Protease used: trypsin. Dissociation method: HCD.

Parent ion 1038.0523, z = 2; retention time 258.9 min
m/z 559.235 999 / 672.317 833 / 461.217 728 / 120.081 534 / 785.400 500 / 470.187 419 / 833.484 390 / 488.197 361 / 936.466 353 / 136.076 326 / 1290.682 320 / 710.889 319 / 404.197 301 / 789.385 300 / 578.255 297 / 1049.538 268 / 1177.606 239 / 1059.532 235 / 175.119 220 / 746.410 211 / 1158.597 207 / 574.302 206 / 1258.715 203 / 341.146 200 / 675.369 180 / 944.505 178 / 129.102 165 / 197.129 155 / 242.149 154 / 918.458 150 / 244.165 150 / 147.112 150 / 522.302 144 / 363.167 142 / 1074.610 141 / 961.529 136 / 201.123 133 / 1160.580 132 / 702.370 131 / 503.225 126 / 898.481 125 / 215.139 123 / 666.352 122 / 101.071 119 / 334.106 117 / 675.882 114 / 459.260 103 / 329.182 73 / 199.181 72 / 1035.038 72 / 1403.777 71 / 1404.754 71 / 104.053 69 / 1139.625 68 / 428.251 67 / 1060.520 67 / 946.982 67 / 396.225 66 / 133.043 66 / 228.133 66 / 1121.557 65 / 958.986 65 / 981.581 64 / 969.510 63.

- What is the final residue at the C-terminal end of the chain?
  The residue is lysine (K).

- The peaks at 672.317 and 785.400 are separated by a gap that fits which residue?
  Observed 113.083, residue mass 113.084, matched to leucine or isoleucine (L/I).

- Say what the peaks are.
  147.112 y1; 404.197 y3; 461.217 y4; 574.302 y5; 702.370 y6; 789.385 y7; 936.466 y8; 1049.538 y9; 1177.606 y10; 1290.682 y11; 1403.777 y12; 488.197 b4; 559.235 b5; 672.317 b6; 785.400 b7; 898.481 b8; 1139.625 b10; 129.102 y1-H2O; 918.458 y8-H2O; 1160.580 y10-NH3; 341.146 b3-H2O; 470.187 b4-H2O; 201.123 internal VT; 242.149 internal LQ; 329.182 internal SQI; 363.167 internal FSQ; 396.225 internal QIGP; 101.071 imm. Q; 120.081 imm. F; 133.043 imm. C(cam)

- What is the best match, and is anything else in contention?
  [+43.0058]-DVTEALILQLFSQIGPC[+57.0215]K (99%)

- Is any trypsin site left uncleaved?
  No, none.

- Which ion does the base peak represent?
  Peak m/z 559.235 -> b5: the first 5 residues (DVTEA), charge 1+.

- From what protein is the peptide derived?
  Cytotoxic granule associated RNA binding protein TIA1 (TIA1, P31483), residues 17 to 34.

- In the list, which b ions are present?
  b4, b5, b6, b7, b8 and b10.